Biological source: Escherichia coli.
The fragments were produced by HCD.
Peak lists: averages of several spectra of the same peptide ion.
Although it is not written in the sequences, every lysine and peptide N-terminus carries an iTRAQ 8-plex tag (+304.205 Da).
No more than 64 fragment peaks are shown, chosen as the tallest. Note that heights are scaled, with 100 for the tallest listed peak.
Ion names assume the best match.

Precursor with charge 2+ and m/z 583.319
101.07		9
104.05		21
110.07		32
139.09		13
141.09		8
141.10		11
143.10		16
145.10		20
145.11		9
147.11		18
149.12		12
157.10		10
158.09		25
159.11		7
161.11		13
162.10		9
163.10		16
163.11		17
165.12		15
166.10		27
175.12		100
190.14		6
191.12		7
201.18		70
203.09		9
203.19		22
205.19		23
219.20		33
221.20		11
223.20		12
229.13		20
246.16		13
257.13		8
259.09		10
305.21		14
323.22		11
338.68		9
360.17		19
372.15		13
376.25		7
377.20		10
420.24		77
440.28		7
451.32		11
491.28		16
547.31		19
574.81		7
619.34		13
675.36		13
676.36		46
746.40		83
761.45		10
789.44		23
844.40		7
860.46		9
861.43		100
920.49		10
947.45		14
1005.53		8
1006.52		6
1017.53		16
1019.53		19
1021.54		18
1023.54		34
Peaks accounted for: 175.12 = y1; 246.16 = y2; 377.20 = y3; 547.31 = y5; 675.36 = y6; 746.40 = y7; 420.24 = b1; 491.28 = b2; 619.34 = b3; 676.36 = b4; 789.44 = b5; 920.49 = b6; 158.09 = y1-NH3; 229.13 = y2-NH3; 360.17 = y3-NH3; 761.45 = a5; 574.81 = prec-NH3++; 257.13 = int. AQG; 101.07 = immonium Q; 104.05 = immonium M; 305.21 = tag ion
Interpretation: DAQGIMAR
Probability correct: 0.99
Modifications: only the fixed ones
Elemental formula: C41[13C]7H84N15[15N]O15S
Monoisotopic mass: 1164.6228 Da
Cleavages seen: 7 of 7
From protein: N-methyl-L-tryptophan oxidase (solA, P40874)
Order taken from the database: none